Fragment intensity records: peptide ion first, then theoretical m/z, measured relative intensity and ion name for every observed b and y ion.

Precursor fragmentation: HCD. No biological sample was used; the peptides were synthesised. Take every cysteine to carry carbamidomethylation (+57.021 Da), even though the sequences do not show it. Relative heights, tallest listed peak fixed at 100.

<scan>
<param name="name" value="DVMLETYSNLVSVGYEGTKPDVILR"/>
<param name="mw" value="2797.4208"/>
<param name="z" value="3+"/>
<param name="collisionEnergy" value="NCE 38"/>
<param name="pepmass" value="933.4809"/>
<mz>175.119 215.103 288.203 346.143 401.287 420.769 459.227 499.803 500.355 564.325 588.270 615.382 645.856 674.367 689.317 712.435 723.901 767.417 816.951 840.530 941.578 998.599 1127.642 1166.540 1290.705 1292.670 1347.727 1446.795 1533.827 1632.896</mz>
<rel>27 100 6 51 8 1 9 3 62 3 1 3 1 12 1 53 4 8 4 14 6 37 18 1 10 3 47 15 37 13</rel>
<annotation>"y1+" "b2+" "y2+" "b3+" "y3+" "y7++" "b4+" "y9++" "y4+" "y10++" "b5+" "y5+" "y11++" "y12++" "b6+" "y6+" "y13++" "y14++" "y15++" "y7+" "y8+" "y9+" "y10+" "b10+" "y11+" "y23++" "y12+" "y13+" "y14+" "y15+"</annotation>
</scan>

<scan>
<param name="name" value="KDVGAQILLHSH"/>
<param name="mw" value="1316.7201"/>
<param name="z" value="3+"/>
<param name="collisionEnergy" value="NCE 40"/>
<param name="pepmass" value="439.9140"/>
<mz>156.077 190.587 243.109 244.129 343.198 380.168 400.219 471.256 493.252 599.315 606.336 712.399 719.420</mz>
<rel>100 1 20 3 2 10 4 8 6 8 6 3 2</rel>
<annotation>"y1+" "y3++" "y2+" "b2+" "b3+" "y3+" "b4+" "b5+" "y4+" "b6+" "y5+" "b7+" "y6+"</annotation>
</scan>

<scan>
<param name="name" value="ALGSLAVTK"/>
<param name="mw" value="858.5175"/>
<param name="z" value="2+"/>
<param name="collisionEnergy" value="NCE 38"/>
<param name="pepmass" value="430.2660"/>
<mz>147.113 185.128 242.150 248.160 329.182 347.229 418.266 442.266 531.350 618.382 675.404 788.488</mz>
<rel>25 43 5 87 100 38 31 2 9 12 52 2</rel>
<annotation>"y1+" "b2+" "b3+" "y2+" "b4+" "y3+" "y4+" "b5+" "y5+" "y6+" "y7+" "y8+"</annotation>
</scan>